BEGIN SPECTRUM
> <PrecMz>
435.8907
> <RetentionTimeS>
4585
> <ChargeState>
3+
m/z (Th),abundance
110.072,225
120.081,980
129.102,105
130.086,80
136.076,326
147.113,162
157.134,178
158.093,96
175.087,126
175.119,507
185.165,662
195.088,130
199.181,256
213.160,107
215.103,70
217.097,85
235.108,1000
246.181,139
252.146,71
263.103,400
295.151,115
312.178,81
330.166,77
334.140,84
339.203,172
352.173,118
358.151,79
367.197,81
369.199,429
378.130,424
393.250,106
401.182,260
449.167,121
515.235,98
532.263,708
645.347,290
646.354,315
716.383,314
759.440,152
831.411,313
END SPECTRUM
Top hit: LVDFDALYGHR
Confidence: 0.99
Close rivals: n/a
Mass error: -0.8 ppm
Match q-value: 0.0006
Organism: Staphylococcus aureus
Neutral mass: 1304.650 Da
Peak annotations:
mz,ion
110.072,immonium H
120.081,immonium F
136.076,immonium Y
158.093,y1-NH3
175.119,y1
185.165,a2
195.088,internal GH
213.160,b2
215.103,internal VD
235.108,internal DF-CO
263.103,internal DF
295.151,y2-NH3
312.178,y2
334.140,internal FDA
352.173,y3-NH3
358.151,internal YGH
369.199,y3
378.130,internal DFD
449.167,internal DFDA
515.235,y4-NH3
532.263,y4
645.347,y5
716.383,y6
831.411,y7

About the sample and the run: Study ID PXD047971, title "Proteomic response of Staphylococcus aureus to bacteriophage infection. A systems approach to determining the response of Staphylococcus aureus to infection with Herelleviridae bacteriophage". Organism: Staphylococcus aureus. Sample conditions: strain: SA191REV (sequence type 239); material: cells; medium: LB. The digest was prepared with trypsin. The peptides were measured on Q Exactive HF.